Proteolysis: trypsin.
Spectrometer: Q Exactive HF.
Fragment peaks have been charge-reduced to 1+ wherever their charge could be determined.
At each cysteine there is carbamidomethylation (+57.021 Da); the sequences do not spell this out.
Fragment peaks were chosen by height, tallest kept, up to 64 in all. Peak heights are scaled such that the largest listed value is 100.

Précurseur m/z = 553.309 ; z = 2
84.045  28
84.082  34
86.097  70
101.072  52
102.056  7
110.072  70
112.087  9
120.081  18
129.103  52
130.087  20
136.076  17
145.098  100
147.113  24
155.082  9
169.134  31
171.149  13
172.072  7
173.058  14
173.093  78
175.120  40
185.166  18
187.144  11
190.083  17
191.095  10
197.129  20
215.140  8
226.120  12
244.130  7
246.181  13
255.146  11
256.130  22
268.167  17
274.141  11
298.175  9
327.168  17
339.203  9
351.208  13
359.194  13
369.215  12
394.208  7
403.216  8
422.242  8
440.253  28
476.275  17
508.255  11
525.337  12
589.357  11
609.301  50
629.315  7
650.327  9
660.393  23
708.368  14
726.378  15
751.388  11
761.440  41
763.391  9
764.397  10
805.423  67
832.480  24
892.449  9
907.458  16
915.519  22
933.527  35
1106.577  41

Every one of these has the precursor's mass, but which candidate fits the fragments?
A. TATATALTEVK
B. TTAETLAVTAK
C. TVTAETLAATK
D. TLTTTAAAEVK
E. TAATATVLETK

It's A: TATATALTEVK. Number of matched b and y ions: 10 for A, 3 for B, 1 for C, 3 for D and 6 for E.

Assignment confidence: very high, 99%
Peak annotations: 84.045 (immonium E-18) | 84.082 (immonium K-17) | 86.097 (immonium L/I) | 102.056 (immonium E) | 129.103 (y_1-18) | 130.087 (y_1-17) | 145.098 (a_2) | 147.113 (y_1) | 155.082 (b_2-18) | 173.093 (b_2) | 226.120 (internal ATA-18) | 244.130 (internal ATA) | 246.181 (y_2) | 256.130 (b_3-18) | 274.141 (b_3) | 327.168 (b_4-18) | 476.275 (y_4) | 589.357 (y_5) | 660.393 (y_6) | 761.440 (y_7) | 832.480 (y_8) | 915.519 (y_9-18) | 933.527 (y_9)